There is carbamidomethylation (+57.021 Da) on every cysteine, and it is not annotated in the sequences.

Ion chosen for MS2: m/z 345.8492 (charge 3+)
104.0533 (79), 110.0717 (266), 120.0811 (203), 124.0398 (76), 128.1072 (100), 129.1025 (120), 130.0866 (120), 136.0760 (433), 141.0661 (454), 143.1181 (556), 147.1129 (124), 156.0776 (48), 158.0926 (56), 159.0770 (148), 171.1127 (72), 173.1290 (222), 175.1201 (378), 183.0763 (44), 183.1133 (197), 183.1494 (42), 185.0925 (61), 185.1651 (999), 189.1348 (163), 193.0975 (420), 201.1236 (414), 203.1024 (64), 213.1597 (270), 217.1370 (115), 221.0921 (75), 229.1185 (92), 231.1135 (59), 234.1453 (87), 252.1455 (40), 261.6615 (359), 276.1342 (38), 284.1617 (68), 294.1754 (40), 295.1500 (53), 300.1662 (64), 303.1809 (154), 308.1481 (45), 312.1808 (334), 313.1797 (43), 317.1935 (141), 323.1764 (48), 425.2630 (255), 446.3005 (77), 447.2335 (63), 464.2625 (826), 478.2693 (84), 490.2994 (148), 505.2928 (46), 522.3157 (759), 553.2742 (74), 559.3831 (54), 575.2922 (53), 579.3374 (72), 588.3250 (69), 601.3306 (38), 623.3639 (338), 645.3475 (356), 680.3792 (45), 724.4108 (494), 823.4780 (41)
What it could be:
1. GIGYGYLHR - near certain, 99%
Modified residues: none; Molecular formula: C48H70N14O12; Share of listed intensity explained: 24%; Backbone bonds with an ion: 6 of 8; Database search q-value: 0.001; Stretches of unproven order: G1-I2, G3-Y4
Fragment matches:
  175.1201 y1
  312.1808 y2
  425.2630 y3
  588.3250 y4
  645.3475 y5
  323.1764 y5^2
  171.1127 b2
  158.0926 y1-17
  295.1500 y2-17
  143.1181 a2
  110.0717 imm(H)
  136.0760 imm(Y)

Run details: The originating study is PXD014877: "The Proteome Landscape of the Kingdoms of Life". Experimental condition: organism: Gallus gallus; fraction: high-pH fraction 7. Cleavage enzyme: trypsin. Instrument = Q Exactive; fragmentation = HCD.